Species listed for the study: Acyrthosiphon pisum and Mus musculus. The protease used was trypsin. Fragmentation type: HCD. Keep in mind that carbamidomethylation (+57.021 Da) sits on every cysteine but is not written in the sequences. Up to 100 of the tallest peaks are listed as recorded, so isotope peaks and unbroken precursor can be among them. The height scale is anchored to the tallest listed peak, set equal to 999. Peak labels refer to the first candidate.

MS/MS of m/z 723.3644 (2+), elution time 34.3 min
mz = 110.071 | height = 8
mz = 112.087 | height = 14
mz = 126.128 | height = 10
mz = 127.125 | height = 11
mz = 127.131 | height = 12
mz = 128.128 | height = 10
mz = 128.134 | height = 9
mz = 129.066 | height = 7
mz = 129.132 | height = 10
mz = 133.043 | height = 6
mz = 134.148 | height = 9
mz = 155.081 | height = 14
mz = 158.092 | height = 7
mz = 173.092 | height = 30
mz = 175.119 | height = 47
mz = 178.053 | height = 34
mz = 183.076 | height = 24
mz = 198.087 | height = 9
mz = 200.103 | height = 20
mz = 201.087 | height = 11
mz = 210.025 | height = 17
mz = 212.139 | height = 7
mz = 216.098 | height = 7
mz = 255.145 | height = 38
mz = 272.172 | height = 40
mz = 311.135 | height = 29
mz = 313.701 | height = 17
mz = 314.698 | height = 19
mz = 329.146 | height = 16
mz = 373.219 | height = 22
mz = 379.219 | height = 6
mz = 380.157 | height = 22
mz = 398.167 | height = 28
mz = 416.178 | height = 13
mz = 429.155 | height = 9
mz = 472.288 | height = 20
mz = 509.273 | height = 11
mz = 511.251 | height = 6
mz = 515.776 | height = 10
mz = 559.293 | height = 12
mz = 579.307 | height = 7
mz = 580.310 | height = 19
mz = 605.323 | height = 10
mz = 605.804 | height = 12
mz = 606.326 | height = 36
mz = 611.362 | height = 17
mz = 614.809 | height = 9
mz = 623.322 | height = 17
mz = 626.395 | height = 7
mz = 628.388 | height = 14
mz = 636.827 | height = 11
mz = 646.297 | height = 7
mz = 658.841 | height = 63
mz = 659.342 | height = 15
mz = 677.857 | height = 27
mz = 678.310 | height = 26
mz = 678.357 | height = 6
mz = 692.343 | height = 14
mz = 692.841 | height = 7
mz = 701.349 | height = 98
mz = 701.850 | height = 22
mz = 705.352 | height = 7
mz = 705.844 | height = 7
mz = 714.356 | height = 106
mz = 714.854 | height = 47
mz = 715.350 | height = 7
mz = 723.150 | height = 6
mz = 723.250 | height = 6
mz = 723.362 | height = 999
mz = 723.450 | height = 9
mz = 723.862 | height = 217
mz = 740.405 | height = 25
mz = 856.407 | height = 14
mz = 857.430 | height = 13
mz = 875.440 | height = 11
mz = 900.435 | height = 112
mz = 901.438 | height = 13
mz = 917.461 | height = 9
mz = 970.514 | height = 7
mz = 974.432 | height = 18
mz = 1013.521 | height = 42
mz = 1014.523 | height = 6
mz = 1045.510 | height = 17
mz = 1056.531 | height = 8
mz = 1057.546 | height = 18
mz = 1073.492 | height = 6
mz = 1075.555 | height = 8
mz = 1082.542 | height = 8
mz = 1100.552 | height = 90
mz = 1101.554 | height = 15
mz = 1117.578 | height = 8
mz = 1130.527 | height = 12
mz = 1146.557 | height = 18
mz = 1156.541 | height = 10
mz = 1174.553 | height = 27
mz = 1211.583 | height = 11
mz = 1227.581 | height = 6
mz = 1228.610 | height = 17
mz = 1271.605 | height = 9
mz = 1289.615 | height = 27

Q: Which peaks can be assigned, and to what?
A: y(1)+ +R at 175.119, y(2)+ +P at 272.172, y(3)+ +T at 373.219, y(4)+ +V at 472.288, y(5)+ +R at 628.388, y(6)++ +E at 379.219, y(7)+ +C at 917.461, y(8)++ +I at 515.776, y(9)+ +S at 1117.578, y(9)++ at 559.293, y(10)++ +Q at 623.322, y(11)++ +A at 658.841, b(2)+ +EA at 201.087, b(3)+ +Q at 329.146, b(4)+ +S at 416.178, b(8)+ at 974.432, b(10)+ +VT at 1174.553, b(11)+ +P at 1271.605, y(1)-NH3+ at 158.092, y(2)-NH3+ at 255.145, y(5)-NH3+ at 611.362, y(6)-NH3+ at 740.405, y(7)-NH3+ at 900.435, y(8)-NH3+ at 1013.521, y(9)-NH3+ at 1100.552, y(10)-NH3+ at 1228.610, y(10)-NH3++ at 614.809, b(2)-H2O+ at 183.076, b(3)-H2O+ at 311.135, b(4)-H2O+ at 398.167, b(5)-H2O+ at 511.251, b(10)-H2O+ at 1156.541, a(2)+ at 173.092, a(10)+ at 1146.557, precursor-H2O++ at 714.356, precursor++ at 723.362, internal QS-H2O at 198.087, internal AQ at 200.103, internal QS at 216.098, immonium R-NH3 at 112.087, immonium C(cam) at 133.043, y(11)++ iso1 at 659.342, precursor-H2O++ iso1 at 714.854, precursor-H2O++ iso2 at 715.350, precursor++ iso1 at 723.862, y(7)-NH3+ iso1 at 901.438, y(8)-NH3+ iso1 at 1014.523, y(9)-NH3+ iso1 at 1101.554

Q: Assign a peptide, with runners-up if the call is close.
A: EAQSICERVTPR
ID confidence: 99%
Competing matches: n/a